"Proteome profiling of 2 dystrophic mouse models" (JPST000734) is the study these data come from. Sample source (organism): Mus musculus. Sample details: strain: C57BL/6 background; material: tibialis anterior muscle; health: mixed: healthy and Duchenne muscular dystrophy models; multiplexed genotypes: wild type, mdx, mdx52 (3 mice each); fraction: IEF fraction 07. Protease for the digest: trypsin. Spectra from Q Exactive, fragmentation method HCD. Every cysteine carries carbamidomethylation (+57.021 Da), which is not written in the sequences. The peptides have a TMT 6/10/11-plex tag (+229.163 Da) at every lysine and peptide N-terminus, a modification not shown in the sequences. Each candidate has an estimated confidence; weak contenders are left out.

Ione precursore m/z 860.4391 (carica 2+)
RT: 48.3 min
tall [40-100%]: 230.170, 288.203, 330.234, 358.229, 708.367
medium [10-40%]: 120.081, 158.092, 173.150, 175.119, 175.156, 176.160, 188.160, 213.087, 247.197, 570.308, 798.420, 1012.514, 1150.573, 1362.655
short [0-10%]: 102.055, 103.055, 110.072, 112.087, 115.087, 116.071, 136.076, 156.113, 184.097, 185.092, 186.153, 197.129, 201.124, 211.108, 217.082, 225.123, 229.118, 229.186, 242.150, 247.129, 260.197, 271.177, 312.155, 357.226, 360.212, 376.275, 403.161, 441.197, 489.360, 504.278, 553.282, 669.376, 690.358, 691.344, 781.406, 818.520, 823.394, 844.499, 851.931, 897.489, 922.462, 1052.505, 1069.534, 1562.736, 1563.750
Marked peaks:
230.170: tag ion
358.229: b1
708.367: y6
330.234: a1
288.203: y2
175.119: y1
570.308: b3
1362.655: y12
798.420: b5
1150.573: y10
120.081: Imm-F
213.087: int PD
158.092: y1-NH3
1012.514: b7
669.376: b4
922.462: y8
271.177: y2-NH3
441.197: int PDVE
312.155: int PDV
1069.534: b8
217.082: int SE
823.394: y7
897.489: b6
211.108: int VE-H2O
229.118: int VE
201.124: int VE-CO
691.344: y6-NH3
112.087: Imm-R-NH3
851.931: parent-NH3^2+
185.092: int PD-CO
690.358: y6-H2O
102.055: Imm-E
553.282: b3-NH3
504.278: y4
1052.505: b8-NH3
Hits:
  QPDVEVDGFSELR [99%]
Molecular formula: C72[13C]4H119N18[15N]O26 | Theoretical neutral mass: 1718.8678 Da | Matched intensity: 77% | Precursor neutral mass: 1718.864 Da